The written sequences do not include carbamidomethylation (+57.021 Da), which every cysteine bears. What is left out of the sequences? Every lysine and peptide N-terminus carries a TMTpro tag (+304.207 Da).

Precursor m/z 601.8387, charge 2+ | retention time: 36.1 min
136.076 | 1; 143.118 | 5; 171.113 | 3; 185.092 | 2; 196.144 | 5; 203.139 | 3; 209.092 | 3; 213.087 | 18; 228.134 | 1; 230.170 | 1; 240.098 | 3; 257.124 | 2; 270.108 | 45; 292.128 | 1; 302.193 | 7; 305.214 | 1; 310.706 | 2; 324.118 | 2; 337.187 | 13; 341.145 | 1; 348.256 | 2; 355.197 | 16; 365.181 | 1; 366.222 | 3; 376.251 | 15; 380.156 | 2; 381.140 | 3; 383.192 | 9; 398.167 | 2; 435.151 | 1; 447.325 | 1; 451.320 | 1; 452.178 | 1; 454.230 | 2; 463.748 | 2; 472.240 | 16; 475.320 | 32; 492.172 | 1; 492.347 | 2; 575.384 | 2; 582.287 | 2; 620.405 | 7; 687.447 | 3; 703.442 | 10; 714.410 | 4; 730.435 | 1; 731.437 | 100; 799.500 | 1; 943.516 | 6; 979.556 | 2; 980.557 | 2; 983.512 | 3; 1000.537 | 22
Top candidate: AVQQPDGLA
Estimated probability: 98%
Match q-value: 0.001
Species: Mus musculus
Fragment assignments:
136.076 | 1 ?; 143.118 | 5 int GL-CO; 171.113 | 3 int GL; 185.092 | 2 int PD-CO; 196.144 | 5 ?; 203.139 | 3 y2; 209.092 | 3 ?; 213.087 | 18 int PD; 228.134 | 1 int VQ; 230.170 | 1 ?; 240.098 | 3 ?; 257.124 | 2 int QQ; 270.108 | 45 int PDG; 292.128 | 1 ?; 302.193 | 7 ?; 305.214 | 1 intact tag; 310.706 | 2 ?; 324.118 | 2 ?; 337.187 | 13 ?; 341.145 | 1 int QPD; 348.256 | 2 a1; 355.197 | 16 ?; 365.181 | 1 ?; 366.222 | 3 ?; 376.251 | 15 b1; 380.156 | 2 ?; 381.140 | 3 ?; 383.192 | 9 int PDGL; 398.167 | 2 int QPDG; 435.151 | 1 ?; 447.325 | 1 a2; 451.320 | 1 ?; 452.178 | 1 ?; 454.230 | 2 y5-H2O; 463.748 | 2 ?; 472.240 | 16 y5; 475.320 | 32 b2; 492.172 | 1 ?; 492.347 | 2 ?; 575.384 | 2 a3; 582.287 | 2 y6-H2O; 620.405 | 7 ?; 687.447 | 3 ?; 703.442 | 10 a4; 714.410 | 4 b4-NH3; 730.435 | 1 ?; 731.437 | 100 b4; 799.500 | 1 ?; 943.516 | 6 b6; 979.556 | 2 ?; 980.557 | 2 ?; 983.512 | 3 b7-NH3; 1000.537 | 22 b7

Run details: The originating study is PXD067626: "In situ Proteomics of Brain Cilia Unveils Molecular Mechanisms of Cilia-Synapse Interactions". The sample material stems from Mus musculus. The sample: extract: streptavidin-enriched biotinylated proteins; fraction: fraction 2. The protein sample was treated with trypsin for digestion. Fragmentation type: HCD.